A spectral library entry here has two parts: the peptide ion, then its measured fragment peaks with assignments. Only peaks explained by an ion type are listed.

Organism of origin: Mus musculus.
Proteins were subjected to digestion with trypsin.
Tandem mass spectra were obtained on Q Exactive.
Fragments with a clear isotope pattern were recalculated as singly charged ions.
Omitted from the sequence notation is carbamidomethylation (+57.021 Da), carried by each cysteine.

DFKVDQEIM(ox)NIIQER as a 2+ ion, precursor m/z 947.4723
(175.120 28) (y1)
(235.108 34) (a2)
(244.093 3) (int DQ)
(263.103 3) (b2)
(276.171 10) (int FK)
(286.155 6) (y2-H2O)
(304.163 11) (y2)
(343.162 3) (int VDQ)
(373.139 8) (int DQE)
(373.188 15) (b3-H2O)
(391.201 4) (b3)
(415.199 5) (y3-NH3)
(432.221 22) (y3)
(472.256 21) (b4-H2O)
(490.268 46) (b4)
(545.305 23) (y4)
(605.295 9) (b5)
(658.395 9) (y5)
(772.432 11) (y6)
(855.469 36) (y7-CH4SO)
(919.480 2) (y7)
(968.554 35) (y8-CH4SO)
(1032.557 12) (y8)
(1097.597 30) (y9-CH4SO)
(1161.595 5) (y9)
(1225.661 55) (y10-CH4SO)
(1289.661 8) (y10)
(1340.684 100) (y11-CH4SO)
(1404.672 23) (y11)
(1439.750 75) (y12-CH4SO)
(1503.736 7) (y12)
Assignment confidence: 99%